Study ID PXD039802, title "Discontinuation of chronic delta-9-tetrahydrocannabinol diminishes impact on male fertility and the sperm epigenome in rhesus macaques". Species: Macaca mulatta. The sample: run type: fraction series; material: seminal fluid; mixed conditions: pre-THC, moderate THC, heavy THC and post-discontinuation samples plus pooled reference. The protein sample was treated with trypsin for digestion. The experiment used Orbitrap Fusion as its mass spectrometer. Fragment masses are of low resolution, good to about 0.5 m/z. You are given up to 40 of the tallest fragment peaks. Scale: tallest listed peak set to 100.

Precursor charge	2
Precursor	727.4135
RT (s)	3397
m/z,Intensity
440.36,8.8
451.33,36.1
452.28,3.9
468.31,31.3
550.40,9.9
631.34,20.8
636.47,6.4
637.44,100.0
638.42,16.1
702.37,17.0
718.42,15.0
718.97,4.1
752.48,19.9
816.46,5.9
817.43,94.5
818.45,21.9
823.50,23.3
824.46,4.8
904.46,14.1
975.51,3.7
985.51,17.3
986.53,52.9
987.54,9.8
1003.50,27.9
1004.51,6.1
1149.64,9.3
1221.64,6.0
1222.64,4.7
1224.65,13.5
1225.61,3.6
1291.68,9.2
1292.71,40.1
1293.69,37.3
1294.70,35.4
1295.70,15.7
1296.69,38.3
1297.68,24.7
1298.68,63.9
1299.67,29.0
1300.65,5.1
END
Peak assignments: 440.36 is a1 | 451.33 is y1 | 452.28 is y1+i | 468.31 is b1 | 550.40 is y2 | 631.34 is b2 | 637.44 is y3 | 638.42 is y3+i | 702.37 is b3 | 718.42 is prec-H2O²⁺ | 752.48 is y4 | 817.43 is b4 | 818.45 is b4+i | 823.50 is y5 | 824.46 is y5+i | 904.46 is b5 | 975.51 is a6 | 985.51 is b6-H2O | 986.53 is y6 | 987.54 is y6+i | 1003.50 is b6 | 1004.51 is b6+i
Peptide candidates:
1) [TMTpro]-YYADSVK[TMTpro], very high
Modifications: a TMTpro tag on the N-terminus and a TMTpro tag on K7 | Chemical formula: C55[13C]14H106N10[15N]4O19 | Intensity explained: 61% | Order not fixed by the main ion series: none